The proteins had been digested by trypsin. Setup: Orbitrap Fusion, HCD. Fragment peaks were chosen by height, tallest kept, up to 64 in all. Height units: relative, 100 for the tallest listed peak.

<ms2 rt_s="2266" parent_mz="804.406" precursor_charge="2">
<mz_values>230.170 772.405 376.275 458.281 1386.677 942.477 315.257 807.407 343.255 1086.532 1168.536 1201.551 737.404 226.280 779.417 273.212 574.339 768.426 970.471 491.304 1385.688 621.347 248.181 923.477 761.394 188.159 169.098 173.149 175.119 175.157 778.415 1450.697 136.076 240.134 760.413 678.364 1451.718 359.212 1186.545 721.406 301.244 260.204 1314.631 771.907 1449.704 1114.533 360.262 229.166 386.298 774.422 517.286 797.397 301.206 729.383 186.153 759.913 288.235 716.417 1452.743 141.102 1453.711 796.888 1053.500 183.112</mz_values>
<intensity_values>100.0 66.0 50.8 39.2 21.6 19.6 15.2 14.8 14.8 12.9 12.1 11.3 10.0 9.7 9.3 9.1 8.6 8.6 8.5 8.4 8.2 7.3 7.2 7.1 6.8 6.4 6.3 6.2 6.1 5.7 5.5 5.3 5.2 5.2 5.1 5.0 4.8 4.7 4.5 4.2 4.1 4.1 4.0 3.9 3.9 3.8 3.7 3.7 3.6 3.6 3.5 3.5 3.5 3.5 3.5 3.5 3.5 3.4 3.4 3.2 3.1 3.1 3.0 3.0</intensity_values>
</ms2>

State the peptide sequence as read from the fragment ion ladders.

The 2+ precursor at m/z 804.406 corresponds to a neutral mass of 1606.797 Da.

From the N-terminus, the b series, with one proton (1.007) as its origin:
b1 343.255: +342.248 = L/I with the terminal +229.16
b2 458.281: +115.026 = D
b3 621.347: +163.066 = Y
b4 678.364: +57.017 = G
b5 807.407: +129.043 = E
b6 970.471: +163.064 = Y
Last b ion to MH+ minus water: 619.32 = residues not identified by this step

That gives (tmt)-LDYGEY<gap 619.32>; these steps do not settle the rest. Any L could be I.

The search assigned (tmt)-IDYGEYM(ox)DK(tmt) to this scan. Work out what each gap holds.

The gap of 619.32 is M(ox)DK(tmt), calculated 619.320.
Calculated mass 1606.795 Da; observed 1606.797 Da.

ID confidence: confident
Marked peaks: intact tag at 230.170 | p-CH4SO 2+ at 772.405 | y1 at 376.275 | b2 at 458.281 | a6 at 942.477 | a1 at 315.257 | b5 at 807.407 | b1 at 343.255 | y7-CH4SO at 1086.532 | b8-CH4SO at 1168.536 | y8-CH4SO at 1201.551 | y4-CH4SO at 737.404 | a5 at 779.417 | y3-CH4SO at 574.339 | b6 at 970.471 | y2 at 491.304 | b3 at 621.347 | Y immonium at 136.076 | b4 at 678.364